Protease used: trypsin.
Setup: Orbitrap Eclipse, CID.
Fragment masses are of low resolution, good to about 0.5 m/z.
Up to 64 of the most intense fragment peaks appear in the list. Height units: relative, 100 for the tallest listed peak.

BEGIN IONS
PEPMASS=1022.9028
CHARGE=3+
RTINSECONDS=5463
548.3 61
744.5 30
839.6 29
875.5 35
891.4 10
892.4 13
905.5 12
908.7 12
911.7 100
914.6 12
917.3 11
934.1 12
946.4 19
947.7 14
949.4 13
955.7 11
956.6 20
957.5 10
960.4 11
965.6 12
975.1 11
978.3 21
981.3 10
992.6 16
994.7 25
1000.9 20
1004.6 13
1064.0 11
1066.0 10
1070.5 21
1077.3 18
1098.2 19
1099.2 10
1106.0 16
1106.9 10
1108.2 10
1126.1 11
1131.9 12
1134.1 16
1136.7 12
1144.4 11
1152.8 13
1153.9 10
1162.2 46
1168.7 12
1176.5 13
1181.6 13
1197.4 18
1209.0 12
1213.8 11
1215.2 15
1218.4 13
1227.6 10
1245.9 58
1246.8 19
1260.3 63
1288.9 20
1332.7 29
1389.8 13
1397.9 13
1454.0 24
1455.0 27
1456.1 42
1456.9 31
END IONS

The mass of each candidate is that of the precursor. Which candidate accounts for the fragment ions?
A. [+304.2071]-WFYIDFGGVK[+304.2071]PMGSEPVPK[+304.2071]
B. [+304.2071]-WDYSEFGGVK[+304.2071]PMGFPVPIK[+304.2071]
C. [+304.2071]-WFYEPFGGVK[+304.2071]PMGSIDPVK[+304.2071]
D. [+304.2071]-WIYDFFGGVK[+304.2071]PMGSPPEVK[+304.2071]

Final answer: A, [+304.2071]-WFYIDFGGVK[+304.2071]PMGSEPVPK[+304.2071]. Ion types: b and y; matched: 17 for A, 5 for B, 5 for C and 9 for D.

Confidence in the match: firm
Peak identities: 911.7 -> b10++, 1260.3 -> b17++, 548.3 -> y2, 1245.9 -> y9, 1162.2 -> b15++, 744.5 -> y4, 839.6 -> y10++, 1288.9 -> y18++, 1246.8 -> y9 iso1, 946.4 -> y13++, 1077.3 -> y15++, 1134.1 -> y16++, 1215.2 -> y17++, 1389.8 -> b9, 1176.5 -> b6, 914.6 -> b4, 960.4 -> y6 or b11++